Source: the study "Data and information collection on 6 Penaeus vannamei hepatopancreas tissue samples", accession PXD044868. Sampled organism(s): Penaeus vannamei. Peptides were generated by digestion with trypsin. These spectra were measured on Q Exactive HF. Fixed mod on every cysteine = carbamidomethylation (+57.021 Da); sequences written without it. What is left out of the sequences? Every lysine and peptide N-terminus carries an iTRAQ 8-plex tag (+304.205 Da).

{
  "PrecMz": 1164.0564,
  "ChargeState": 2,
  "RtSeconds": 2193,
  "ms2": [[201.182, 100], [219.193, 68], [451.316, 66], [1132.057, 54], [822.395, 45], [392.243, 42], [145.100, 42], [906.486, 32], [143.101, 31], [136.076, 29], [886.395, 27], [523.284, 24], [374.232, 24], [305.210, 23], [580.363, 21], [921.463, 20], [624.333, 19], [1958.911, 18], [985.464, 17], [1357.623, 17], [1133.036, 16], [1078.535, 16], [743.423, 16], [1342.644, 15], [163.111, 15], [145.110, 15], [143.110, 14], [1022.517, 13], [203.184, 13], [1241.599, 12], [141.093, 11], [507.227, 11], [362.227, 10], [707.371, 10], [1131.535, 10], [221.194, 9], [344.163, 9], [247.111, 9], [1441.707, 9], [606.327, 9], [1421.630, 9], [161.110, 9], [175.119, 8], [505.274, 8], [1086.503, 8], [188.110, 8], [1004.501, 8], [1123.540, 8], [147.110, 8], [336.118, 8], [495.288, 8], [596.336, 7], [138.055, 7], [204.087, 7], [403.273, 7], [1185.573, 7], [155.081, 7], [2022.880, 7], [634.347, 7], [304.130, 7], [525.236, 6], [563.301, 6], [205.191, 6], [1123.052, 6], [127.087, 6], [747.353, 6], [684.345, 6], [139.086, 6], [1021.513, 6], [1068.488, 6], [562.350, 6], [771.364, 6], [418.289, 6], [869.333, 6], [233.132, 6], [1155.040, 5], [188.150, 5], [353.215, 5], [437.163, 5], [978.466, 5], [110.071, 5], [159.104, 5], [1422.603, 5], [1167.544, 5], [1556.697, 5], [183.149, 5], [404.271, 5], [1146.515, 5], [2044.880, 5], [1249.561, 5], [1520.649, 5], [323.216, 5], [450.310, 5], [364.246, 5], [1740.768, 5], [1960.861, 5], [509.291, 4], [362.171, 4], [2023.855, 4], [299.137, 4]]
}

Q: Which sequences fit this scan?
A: {"SMTM[Oxidation]DVTYGDYYEK": "99%"}

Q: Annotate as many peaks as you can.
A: 136.076 is immonium Y; 305.210 is cleaved tag; 336.118 is internal YGD; 364.246 is a1; 392.243 is b1; 437.163 is internal TYGD; 451.316 is y1; 495.288 is a2; 505.274 is b2-H2O; 523.284 is b2; 562.350 is y2-H2O; 580.363 is y2; 596.336 is a3; 606.327 is b3-H2O; 624.333 is b3; 707.371 is b4-CH4SO; 743.423 is y3; 771.364 is b4; 822.395 is b5-CH4SO; 886.395 is b5; 906.486 is y4; 921.463 is b6-CH4SO; 985.464 is b6; 1021.513 is y5; 1022.517 is b7-CH4SO; 1078.535 is y6; 1086.503 is b7; 1132.057 is parent-CH4SO^2; 1155.040 is parent-H2O^2; 1185.573 is b8-CH4SO; 1241.599 is y7; 1249.561 is b8; 1342.644 is y8; 1357.623 is b10-CH4SO; 1421.630 is b10; 1441.707 is y9

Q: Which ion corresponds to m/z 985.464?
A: The ion b6 accounts for m/z 985.464: the first 6 residues (SMTMDV), charge 1+.